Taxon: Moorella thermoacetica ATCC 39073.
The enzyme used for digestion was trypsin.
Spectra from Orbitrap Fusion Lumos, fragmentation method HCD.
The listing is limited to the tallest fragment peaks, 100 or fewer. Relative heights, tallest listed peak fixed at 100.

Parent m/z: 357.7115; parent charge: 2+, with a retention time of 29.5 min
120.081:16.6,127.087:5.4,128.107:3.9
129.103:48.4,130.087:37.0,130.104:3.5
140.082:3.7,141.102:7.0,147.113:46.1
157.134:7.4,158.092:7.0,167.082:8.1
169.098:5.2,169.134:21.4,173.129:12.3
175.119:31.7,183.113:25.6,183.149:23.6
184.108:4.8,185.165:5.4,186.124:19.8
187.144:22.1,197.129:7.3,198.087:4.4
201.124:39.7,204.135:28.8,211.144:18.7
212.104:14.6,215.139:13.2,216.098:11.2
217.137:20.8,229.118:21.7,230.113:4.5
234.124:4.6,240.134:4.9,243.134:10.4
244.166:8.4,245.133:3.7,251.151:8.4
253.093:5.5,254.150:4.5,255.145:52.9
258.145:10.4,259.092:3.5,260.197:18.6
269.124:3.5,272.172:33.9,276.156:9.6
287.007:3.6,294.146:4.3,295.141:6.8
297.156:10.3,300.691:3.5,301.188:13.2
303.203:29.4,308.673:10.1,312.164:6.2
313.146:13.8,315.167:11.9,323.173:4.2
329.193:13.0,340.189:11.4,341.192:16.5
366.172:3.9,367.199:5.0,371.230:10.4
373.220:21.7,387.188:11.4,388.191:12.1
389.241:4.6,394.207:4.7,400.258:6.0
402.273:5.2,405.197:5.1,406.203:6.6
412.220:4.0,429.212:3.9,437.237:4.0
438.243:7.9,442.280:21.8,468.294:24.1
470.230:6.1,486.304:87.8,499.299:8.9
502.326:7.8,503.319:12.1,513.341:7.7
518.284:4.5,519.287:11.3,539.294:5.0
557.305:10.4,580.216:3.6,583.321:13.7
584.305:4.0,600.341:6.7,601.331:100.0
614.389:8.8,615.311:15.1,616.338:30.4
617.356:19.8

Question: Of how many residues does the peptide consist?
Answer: 7 residues long.

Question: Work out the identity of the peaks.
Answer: 129.103 (y1-H2O) | 130.087 (y1-NH3) | 130.104 (y1-H2O 13C) | 147.113 (y1) | 184.108 (a2) | 186.124 (y2-H2O) | 204.135 (y2) | 212.104 (b2) | 295.141 (b3-H2O) | 303.203 (y3) | 394.207 (b4-H2O) | 402.273 (y4) | 412.220 (b4) | 503.319 (y5) | 600.341 (y6-NH3) | 617.356 (y6)

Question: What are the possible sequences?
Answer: PNTVVGK
Chance of being right: 99%
Alternatives: -

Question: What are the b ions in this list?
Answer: b2 and b4.

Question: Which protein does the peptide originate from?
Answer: 4Fe-4S ferredoxin, iron-sulfur binding protein (Moth_1194, Q2RJ81), residues 325 to 331 (not unique: other genes encoding it, 2).

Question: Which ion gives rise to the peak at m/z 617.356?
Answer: Peak at m/z 617.356, assigned y6: the last 6 residues (NTVVGK), charge 1+.